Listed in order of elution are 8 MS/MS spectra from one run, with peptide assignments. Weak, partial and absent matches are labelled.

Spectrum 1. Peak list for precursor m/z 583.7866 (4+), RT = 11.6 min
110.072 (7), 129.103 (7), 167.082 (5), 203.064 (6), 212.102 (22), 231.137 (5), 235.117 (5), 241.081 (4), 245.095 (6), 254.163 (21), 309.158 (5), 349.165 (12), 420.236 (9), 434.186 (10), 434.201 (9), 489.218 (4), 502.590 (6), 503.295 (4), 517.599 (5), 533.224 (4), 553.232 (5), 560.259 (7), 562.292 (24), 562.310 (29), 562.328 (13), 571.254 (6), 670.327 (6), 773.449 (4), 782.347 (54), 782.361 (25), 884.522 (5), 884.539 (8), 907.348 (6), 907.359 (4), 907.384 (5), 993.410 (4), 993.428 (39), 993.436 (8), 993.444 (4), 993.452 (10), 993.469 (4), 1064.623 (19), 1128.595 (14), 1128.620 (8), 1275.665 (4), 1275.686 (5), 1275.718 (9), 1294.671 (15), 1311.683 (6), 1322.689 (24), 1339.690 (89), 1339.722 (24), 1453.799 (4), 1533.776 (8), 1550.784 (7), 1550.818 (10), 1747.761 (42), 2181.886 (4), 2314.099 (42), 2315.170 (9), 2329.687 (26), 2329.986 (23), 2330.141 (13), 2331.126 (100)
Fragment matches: y5 434.19, y6 571.25, y8 782.35, y10 993.44, b2 254.16, b5 562.31, b8 884.52, b10 1128.60, b12 1339.69, b14 1550.78, b14^3 517.60, y6-18 553.23, b12-64 1275.69, b14-17 1533.78, a12 1311.68, internal PPN 309.16, internal PNH 349.17, internal PNPNH 560.26, immonium H 110.07
ID: PRPPNPPKPM[Oxidation]PNPNPNHPSSSG, 0.90
Precursor error: -0.2 ppm

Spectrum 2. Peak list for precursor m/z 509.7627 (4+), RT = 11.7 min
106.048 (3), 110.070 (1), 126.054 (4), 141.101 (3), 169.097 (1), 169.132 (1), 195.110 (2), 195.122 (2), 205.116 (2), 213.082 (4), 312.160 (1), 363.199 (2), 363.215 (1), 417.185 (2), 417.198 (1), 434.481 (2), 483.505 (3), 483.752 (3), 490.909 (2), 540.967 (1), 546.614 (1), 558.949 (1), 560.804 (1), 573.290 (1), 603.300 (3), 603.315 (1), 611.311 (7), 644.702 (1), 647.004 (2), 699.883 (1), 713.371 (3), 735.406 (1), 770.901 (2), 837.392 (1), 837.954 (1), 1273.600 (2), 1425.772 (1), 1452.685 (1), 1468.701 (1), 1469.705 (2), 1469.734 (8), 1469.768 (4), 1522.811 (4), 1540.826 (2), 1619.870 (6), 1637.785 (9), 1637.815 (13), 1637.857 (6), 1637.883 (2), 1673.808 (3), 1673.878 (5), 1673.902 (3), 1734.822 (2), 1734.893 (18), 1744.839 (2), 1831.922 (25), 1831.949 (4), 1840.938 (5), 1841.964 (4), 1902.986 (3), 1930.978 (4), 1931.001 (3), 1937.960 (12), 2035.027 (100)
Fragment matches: y1 106.05, y2 205.12, y4 417.20, y15 1673.81, y15^2 837.39, y16 1744.84, y17 1841.96, y18^3 647.00, b2 195.11, b4 363.20, b15 1619.87, b17 1831.92, b17^3 611.31, b18 1930.98, a18 1902.99, immonium H 110.07
ID: PPPAPVQDRSPSPRHPDVS, 0.90
Precursor error: -0.9 ppm

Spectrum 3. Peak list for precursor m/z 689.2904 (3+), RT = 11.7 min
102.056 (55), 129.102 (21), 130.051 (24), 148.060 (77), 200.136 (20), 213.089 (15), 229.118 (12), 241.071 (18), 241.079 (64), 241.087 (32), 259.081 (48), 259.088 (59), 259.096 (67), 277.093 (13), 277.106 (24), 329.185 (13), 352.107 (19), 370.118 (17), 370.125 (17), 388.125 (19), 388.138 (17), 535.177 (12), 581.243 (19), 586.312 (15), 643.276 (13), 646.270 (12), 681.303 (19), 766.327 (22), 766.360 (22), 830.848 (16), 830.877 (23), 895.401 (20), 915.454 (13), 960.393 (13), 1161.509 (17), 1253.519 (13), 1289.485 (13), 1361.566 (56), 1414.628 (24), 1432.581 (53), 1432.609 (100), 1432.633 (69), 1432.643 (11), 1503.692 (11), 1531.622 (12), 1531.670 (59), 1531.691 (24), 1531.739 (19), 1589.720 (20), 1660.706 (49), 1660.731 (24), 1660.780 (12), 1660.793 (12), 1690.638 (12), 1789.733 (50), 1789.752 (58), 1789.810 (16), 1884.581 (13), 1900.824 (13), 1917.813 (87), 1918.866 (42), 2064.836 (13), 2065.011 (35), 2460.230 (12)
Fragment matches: y1 148.06, y2 277.11, y4 535.18, b2 200.14, b3 329.19, b5 586.31, b10 1161.51, b10^2 581.24, b12 1361.57, b12^2 681.30, b13 1432.61, b14 1531.67, b14^2 766.33, b15 1660.71, b15^2 830.88, b16 1789.75, b16^2 895.40, b17 1918.87, y1-18 130.05, y2-18 259.10, y3-18 388.14, b13-18 1414.63, b17-18 1900.82, a14 1503.69, internal VE 229.12, internal EE-18 241.08, internal EE 259.09, immonium E 102.06
ID: AKEEKEESDDEAAVEEEE, 0.98
Precursor error: -0.1 ppm

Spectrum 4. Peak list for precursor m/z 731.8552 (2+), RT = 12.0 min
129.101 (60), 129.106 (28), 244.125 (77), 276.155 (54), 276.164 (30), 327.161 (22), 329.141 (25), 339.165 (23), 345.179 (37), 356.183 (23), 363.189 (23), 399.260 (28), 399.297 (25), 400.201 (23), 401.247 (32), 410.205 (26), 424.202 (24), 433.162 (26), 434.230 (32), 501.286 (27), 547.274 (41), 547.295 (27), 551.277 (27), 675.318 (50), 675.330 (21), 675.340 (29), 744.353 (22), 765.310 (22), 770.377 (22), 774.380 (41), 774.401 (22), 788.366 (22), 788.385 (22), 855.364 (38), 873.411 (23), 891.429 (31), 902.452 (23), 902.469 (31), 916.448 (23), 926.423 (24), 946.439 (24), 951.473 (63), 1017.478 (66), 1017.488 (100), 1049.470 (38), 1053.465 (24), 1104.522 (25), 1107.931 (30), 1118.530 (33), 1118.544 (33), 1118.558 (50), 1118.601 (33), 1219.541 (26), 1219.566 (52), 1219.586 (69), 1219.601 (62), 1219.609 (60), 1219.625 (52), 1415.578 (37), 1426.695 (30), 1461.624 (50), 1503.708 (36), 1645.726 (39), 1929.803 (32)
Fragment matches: y2 276.16, y5 547.27, y6 675.33, y7 774.40, y8 902.45, y9 1017.49, y10 1118.53, y11 1219.59, b3 244.13, b4 345.18, b8 788.39, b9 916.45, b4-18 327.16, b8-18 770.38, internal QAE 329.14
ID: SGVTTDQVQAEAKE, 0.99
Precursor error: +0.8 ppm

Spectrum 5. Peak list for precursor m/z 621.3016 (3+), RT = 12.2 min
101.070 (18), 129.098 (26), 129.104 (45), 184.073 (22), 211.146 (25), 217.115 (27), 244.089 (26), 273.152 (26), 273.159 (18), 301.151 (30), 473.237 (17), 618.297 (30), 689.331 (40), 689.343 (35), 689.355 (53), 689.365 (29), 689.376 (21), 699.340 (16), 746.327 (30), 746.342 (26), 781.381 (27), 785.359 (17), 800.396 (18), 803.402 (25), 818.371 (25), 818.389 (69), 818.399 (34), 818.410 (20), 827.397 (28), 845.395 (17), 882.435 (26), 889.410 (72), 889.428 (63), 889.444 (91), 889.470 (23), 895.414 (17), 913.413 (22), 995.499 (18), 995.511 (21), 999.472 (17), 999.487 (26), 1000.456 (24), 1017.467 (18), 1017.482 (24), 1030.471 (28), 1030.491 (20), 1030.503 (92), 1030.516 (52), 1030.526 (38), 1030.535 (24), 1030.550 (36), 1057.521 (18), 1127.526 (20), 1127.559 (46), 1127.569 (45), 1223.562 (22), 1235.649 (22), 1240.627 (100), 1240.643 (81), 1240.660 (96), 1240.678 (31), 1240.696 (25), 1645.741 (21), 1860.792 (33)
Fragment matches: y2 217.12, y7 689.34, y8 818.39, y9 889.43, y10 1017.48, y15^2 781.38, b4 301.15, b8 746.33, b9 845.40, b17 1645.74, y8-18 800.40, y10-18 999.47, y10-17 1000.46, b3-18 184.07, b9-18 827.40, a4 273.15, immonium Q 101.07
ID: GSGVTTDQVQAEAKESGPT, 0.90
Precursor error: +6.9 ppm

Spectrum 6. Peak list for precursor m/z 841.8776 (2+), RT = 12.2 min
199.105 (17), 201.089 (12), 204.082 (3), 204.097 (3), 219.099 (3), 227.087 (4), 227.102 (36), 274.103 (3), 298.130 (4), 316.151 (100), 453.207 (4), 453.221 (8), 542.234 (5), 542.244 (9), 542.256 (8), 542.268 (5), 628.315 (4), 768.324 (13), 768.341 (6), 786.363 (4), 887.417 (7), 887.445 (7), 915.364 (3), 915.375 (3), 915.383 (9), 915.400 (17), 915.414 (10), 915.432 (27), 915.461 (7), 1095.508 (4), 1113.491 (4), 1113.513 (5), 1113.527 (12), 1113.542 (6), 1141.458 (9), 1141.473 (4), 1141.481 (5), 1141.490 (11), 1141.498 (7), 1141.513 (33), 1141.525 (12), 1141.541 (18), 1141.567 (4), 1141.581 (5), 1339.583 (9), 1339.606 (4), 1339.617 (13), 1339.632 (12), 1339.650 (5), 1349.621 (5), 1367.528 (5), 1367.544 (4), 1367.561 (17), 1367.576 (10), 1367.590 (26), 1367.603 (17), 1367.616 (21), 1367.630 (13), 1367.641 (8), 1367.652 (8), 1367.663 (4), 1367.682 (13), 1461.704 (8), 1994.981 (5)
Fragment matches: y2 219.10, y3 316.15, y5 542.24, y7 768.34, b6 628.32, b8 786.36, b9 915.41, b11 1141.51, b13 1367.60, y2-18 201.09, b13-18 1349.62, a9 887.42, a11 1113.51, a13 1339.62, internal GES 274.10
ID: DRVAGESAEPEPEPEA, 0.90
Precursor error: -1.5 ppm

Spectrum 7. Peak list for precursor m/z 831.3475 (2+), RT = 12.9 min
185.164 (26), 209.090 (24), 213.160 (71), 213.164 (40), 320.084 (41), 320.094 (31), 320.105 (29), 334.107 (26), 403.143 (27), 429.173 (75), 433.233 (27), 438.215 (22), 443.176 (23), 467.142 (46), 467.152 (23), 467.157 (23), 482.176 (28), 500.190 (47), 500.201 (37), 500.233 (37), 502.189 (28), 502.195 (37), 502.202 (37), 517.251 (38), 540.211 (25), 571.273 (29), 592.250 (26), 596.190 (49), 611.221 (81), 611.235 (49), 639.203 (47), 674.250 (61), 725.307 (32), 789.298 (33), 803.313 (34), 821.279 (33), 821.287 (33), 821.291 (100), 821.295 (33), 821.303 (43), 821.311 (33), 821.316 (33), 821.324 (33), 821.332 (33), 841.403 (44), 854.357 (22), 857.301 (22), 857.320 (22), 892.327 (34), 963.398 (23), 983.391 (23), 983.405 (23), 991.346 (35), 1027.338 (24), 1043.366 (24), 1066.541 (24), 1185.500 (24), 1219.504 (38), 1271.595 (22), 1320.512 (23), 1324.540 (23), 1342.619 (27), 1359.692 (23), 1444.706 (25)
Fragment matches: y3 320.11, y4 467.14, y5 596.19, y7 821.30, y8 892.33, y12 1320.51, b2 213.16, b8 841.40, b10 1066.54, b12 1342.62, y4-64 403.14, y7-18 803.31, b12-18 1324.54, a2 185.16, internal M[Oxidation]GD 320.09, internal EM[Oxidation]G 334.11, internal EPDT 443.18, internal PDTDA 500.20, internal PQEM[Oxidation] 502.20, internal PQEM[Oxidation]GD 674.25
ID: VIEPDTDAPQEM[Oxidation]GDE, 0.99
Precursor error: +1.8 ppm

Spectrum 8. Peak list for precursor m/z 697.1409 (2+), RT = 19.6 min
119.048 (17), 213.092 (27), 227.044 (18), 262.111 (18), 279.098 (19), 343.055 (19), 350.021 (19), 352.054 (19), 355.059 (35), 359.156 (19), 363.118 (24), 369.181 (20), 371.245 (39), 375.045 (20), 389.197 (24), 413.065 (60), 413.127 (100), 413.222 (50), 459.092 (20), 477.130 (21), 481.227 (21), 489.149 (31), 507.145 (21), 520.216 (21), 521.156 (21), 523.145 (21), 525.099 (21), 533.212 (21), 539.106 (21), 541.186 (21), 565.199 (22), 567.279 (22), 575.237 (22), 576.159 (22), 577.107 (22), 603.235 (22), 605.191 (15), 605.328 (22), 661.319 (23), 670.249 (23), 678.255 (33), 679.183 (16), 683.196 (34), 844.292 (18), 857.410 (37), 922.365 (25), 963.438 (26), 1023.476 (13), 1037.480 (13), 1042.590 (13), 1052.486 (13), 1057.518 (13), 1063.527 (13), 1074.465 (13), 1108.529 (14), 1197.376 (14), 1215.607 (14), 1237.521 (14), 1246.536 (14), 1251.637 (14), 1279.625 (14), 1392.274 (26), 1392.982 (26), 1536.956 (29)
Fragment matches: none
ID: no reliable match

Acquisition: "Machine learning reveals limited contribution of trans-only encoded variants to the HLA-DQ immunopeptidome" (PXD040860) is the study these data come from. Source species: Homo sapiens. Sample conditions: run type: fraction series; strain: IHW09093; material: HLA-homozygous B lymphoblastoid cells; medium: RPMI with 15% fetal bovine serum and sodium pyruvate; extract: HLA-DQ-bound peptides (SPVL3 antibody affinity eluate); fraction: RP-HPLC fraction 16. No protease was added before measurement. Which instrument? TripleTOF 5600.